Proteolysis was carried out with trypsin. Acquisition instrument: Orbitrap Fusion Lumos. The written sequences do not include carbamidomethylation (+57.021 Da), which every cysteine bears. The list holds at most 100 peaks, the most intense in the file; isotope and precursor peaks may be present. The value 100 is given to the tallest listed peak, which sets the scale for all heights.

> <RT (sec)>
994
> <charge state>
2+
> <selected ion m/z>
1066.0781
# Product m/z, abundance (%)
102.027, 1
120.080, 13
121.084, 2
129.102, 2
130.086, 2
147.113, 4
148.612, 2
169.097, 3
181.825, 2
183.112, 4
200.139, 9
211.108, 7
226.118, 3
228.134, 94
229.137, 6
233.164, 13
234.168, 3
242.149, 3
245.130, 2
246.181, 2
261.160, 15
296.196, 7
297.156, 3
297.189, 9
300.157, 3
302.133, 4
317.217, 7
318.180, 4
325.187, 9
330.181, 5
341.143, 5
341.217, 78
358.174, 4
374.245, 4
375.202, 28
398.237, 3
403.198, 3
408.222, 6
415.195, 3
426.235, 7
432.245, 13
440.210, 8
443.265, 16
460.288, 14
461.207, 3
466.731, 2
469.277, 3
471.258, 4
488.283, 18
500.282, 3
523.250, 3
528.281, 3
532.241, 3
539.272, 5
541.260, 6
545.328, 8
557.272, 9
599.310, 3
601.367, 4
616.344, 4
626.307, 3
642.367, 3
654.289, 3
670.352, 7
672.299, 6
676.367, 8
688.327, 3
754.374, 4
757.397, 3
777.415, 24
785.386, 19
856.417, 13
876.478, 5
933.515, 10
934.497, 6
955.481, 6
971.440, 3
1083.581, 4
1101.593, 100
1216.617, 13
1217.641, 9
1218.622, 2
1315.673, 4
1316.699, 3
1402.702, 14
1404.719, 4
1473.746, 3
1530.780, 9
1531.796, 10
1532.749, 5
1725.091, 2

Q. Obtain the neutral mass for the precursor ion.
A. The m/z less the proton mass (1.00728), all multiplied by 2, is 2130.142 Da.

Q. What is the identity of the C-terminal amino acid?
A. K (lysine).

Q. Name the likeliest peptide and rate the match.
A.
1. LNLFIGASVDPAGVTMIDAVK (99%)

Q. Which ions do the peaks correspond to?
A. 1101.593 y11; 228.134 b2; 341.217 b3; 375.202 int. NLF; 777.415 y7; 488.283 b4; 261.160 int. LF; 1402.702 y14; 460.288 a4; 120.080 Imm-F; 432.245 y4; 1216.617 y12; 233.164 int. LF-CO; 1531.796 y16 M+1; 933.515 y9; 1530.780 y16; 200.139 a2; 557.272 int. PAGVTM; 325.187 int. PAGV; 545.328 y5; 676.367 y6; 317.217 y3; 211.108 b2-NH3; 426.235 int. PAGVT; 229.137 b2 M+1; 876.478 y8; 341.143 int. DPAG; 471.258 b4-NH3; 318.180 int. FIG; 1083.581 y11-H2O; 147.113 y1; 1315.673 y13; 601.367 b5; 302.133 int. SVD; 374.245 int. LFI; 300.157 int. IDA; 242.149 int. IGA; 461.207 int. TMID; 226.118 int. PAG; 169.097 int. PA; 1473.746 y15; 234.168 int. LF-CO M+1; 245.130 int. MI; 246.181 y2; 121.084 Imm-F M+1; 130.086 y1-NH3; 129.102 y1-H2O

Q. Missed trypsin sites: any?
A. Count: 0.

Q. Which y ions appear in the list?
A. y1, y2, y3, y4, y5, y6, y7, y8, y9, y11, y12, y13, y14, y15 and y16.

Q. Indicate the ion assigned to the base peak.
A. m/z 1101.593 is due to y11, that is, the last 11 residues (PAGVTMIDAVK), charge 1+.